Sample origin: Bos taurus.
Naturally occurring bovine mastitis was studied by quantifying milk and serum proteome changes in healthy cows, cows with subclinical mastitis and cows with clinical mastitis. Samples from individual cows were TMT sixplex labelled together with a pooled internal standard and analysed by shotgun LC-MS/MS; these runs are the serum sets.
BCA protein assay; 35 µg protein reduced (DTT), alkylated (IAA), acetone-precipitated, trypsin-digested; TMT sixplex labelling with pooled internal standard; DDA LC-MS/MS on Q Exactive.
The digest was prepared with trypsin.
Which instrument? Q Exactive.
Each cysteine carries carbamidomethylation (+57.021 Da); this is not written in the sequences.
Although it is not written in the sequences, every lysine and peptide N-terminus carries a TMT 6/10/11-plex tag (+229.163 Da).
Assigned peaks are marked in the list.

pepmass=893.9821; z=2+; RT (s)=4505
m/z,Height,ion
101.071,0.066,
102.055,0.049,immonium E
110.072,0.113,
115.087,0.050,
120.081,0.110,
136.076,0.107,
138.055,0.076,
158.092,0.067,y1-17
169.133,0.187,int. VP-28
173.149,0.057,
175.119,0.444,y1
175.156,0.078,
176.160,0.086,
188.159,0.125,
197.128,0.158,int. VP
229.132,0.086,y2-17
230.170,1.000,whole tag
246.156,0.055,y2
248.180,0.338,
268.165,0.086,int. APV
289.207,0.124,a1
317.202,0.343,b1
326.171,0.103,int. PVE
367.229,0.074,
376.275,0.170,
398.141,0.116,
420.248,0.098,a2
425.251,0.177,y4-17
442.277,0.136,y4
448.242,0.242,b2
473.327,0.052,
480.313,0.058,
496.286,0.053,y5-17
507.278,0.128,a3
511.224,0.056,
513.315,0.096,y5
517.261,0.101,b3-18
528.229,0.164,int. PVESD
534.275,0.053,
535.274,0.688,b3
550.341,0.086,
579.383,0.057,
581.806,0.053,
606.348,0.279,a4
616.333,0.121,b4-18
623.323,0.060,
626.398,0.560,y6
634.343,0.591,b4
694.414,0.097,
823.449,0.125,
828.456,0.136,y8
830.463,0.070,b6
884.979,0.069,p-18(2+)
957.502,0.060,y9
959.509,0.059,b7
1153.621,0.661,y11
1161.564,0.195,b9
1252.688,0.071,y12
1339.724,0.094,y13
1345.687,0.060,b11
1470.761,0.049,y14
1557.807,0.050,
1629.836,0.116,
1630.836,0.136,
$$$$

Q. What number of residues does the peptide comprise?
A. It contains 15 residues.

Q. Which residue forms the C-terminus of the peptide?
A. R, arginine.

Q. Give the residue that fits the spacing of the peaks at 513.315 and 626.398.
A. A difference of 113.083 is observed; it matches leucine or isoleucine (L/I), residue mass 113.084.

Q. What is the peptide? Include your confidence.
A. SMSVPVESDIAPVAR
Assignment confidence: almost certain

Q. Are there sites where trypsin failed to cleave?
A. No site was missed.

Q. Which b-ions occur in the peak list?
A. b1, b2, b3, b4, b6, b7, b9 and b11.

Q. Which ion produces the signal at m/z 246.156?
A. m/z: 246.156 | Ion: y2 | Description: the last 2 residues (AR), charge 1+

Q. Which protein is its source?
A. Alpha-2-macroglobulin (A2M, Q7SIH1), residues 525 to 539.